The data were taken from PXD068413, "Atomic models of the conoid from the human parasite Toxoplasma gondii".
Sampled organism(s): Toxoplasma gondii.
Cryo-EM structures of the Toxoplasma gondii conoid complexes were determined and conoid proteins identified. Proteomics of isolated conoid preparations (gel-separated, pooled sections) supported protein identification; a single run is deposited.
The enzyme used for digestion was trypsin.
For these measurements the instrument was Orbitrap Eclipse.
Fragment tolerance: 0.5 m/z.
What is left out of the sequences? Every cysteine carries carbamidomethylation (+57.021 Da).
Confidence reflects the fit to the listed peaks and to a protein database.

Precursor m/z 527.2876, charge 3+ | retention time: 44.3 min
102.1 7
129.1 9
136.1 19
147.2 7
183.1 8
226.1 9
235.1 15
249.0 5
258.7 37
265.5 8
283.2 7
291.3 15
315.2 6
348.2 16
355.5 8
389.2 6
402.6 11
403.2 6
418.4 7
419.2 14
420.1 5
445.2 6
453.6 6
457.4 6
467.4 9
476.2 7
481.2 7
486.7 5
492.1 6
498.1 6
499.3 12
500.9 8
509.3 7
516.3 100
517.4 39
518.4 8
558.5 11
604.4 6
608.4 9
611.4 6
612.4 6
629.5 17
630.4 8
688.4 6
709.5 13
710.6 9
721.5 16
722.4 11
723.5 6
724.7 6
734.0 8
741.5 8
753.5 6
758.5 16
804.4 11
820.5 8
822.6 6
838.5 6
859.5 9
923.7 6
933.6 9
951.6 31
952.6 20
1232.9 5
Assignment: IPHPLYTELPQGSK
Posterior probability: 0.99
PTMs: none; Molecular formula: C73H114N18O21; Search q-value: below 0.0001; Organism: Toxoplasma gondii; Observed mass: 1578.841 Da; Order taken from the database: P2-H3, G12-S13
Interpreted peaks: {"129.1": "y_1-H2O", "136.1": "Y immonium", "147.2": "y_1", "183.1": "a_2", "258.7": "y_5^2+", "291.3": "y_3", "348.2": "b_3", "419.2": "y_4", "420.1": "y_4 iso1", "445.2": "b_4", "467.4": "b_8-H2O^2+", "499.3": "y_5-NH3", "516.3": "y_5", "517.4": "y_5 iso1", "558.5": "b_5", "611.4": "y_6-H2O", "629.5": "y_6", "630.4": "y_6 iso1", "721.5": "b_6", "734.0": "y_13^2+", "758.5": "y_7", "804.4": "b_7-H2O", "822.6": "b_7", "859.5": "y_8", "933.6": "b_8-H2O", "951.6": "b_8", "952.6": "b_8 iso1", "1232.9": "y_11"}